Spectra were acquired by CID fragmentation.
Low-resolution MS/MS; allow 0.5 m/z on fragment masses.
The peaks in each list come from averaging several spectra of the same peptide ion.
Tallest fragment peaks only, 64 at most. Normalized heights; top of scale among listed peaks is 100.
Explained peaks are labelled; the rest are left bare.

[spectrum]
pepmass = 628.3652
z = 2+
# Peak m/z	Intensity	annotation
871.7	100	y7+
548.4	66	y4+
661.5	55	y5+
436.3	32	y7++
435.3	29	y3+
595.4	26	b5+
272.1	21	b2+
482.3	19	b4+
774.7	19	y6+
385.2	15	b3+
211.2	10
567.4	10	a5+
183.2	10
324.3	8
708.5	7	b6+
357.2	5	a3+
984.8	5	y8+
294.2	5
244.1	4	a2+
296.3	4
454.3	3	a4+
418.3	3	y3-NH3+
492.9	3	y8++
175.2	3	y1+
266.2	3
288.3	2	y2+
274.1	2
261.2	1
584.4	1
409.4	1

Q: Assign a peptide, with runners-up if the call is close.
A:
#1 E[Glu->pyro-Glu]C[Carbamidomethyl]LPLIIFLR (very strong)

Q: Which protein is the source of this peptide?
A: Small ribosomal subunit protein eS4 (Rps4x, P62703), residues 40 to 49.

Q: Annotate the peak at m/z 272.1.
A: The peak at m/z 272.1 comes from b2+, that is, the first 2 residues (EC), charge 1+.

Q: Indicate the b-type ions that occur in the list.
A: b2, b3, b4, b5 and b6.